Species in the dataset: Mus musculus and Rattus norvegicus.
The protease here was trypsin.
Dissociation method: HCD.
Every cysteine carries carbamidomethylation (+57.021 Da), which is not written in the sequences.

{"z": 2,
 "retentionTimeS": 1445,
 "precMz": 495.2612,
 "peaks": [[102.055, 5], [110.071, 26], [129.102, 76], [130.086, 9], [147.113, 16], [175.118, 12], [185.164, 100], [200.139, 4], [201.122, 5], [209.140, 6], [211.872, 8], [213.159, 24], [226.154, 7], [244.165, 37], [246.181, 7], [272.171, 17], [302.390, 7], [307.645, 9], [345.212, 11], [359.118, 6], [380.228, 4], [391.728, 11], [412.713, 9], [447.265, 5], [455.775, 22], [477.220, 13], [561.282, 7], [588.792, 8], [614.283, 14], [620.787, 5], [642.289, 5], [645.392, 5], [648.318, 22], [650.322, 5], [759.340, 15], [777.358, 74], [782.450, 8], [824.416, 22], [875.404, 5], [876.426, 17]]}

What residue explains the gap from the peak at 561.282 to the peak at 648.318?
The gap equals 87.036 and corresponds to serine (S), which has a residue mass of 87.032.

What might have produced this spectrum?
LVESSETPK
Confidence in the match: almost certain

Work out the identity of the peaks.
147.113 [y1+], 244.165 [y2+], 345.212 [y3+], 561.282 [y5+], 648.318 [y6+], 777.358 [y7+], 876.426 [y8+], 213.159 [b2+], 129.102 [y1-H2O+], 130.086 [y1-NH3+], 226.154 [y2-H2O+], 185.164 [a2+], 102.055 [E immonium]